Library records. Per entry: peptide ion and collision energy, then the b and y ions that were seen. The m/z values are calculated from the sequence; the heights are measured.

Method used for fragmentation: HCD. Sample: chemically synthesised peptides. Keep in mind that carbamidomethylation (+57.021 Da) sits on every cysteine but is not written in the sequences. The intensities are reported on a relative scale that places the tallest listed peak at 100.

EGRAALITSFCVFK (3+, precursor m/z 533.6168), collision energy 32
147.1128 = 5 [y1]; 187.0713 = 1 [b2]; 197.1284 = 4 [y3++]; 243.1270 = 2 [b5++]; 294.1812 = 12 [y2];
299.6690 = 2 [b6++]; 350.6780 = 2 [y5++]; 356.2110 = 2 [b7++]; 393.2496 = 7 [y3]; 394.1940 = 1 [y6++];
406.7349 = 4 [b8++]; 414.2096 = 2 [b4]; 444.7178 = 1 [y7++]; 485.2467 = 14 [b5]; 553.2803 = 15 [y4];
598.3307 = 100 [b6]; 700.3487 = 21 [y5]; 711.4148 = 33 [b7]; 787.3807 = 36 [y6]; 812.4625 = 3 [b8];
888.4284 = 52 [y7]; 899.4945 = 2 [b9]; 1001.5125 = 3 [y8]

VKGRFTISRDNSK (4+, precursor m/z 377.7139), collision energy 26
147.1128 = 2 [y1]; 221.1503 = 1 [b4++]; 228.1707 = 1 [b2]; 234.1448 = 1 [y2]; 294.6844 = 1 [b5++];
310.1616 = 1 [y5++]; 345.2083 = 1 [b6++]; 348.1878 = 2 [y3]; 353.6776 = 1 [y6++]; 387.5560 = 1 [b10+++];
401.7503 = 1 [b7++]; 408.5546 = 1 [y10+++]; 410.2196 = 1 [y7++]; 425.5703 = 1 [b11+++]; 427.5617 = 72 [y11+++];
454.5810 = 2 [b12+++]; 460.7434 = 1 [y8++]; 463.2147 = 1 [y4]; 470.2600 = 100 [y12+++]; 534.2776 = 1 [y9++];
619.3158 = 1 [y5]; 637.8518 = 1 [b11++]; 640.8389 = 5 [y11++]; 706.3478 = 1 [y6]; 819.4319 = 1 [y7]

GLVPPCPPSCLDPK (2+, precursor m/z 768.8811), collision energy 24
147.1128 = 1 [y1]; 171.1128 = 1 [b2]; 244.1656 = 12 [y2]; 270.1812 = 2 [b3]; 367.2340 = 1 [b4];
537.2413 = 1 [y9++]; 585.7678 = 1 [y10++]; 624.3174 = 1 [b6]; 634.2941 = 100 [y11++]; 683.8283 = 3 [y12++];
913.4448 = 3 [y8]; 1170.5282 = 3 [y10]; 1267.5809 = 7 [y11]; 1293.5966 = 1 [b12]

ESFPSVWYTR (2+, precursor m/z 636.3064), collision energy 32
175.1190 = 10 [y1]; 217.0819 = 13 [b2]; 439.2299 = 12 [y3]; 454.7349 = 36 [y7++]; 528.2691 = 8 [y8++];
625.3093 = 39 [y4]; 724.3777 = 16 [y5]; 811.4097 = 31 [y6]; 908.4625 = 100 [y7]; 1055.5309 = 8 [y8];
1142.5629 = 2 [y9]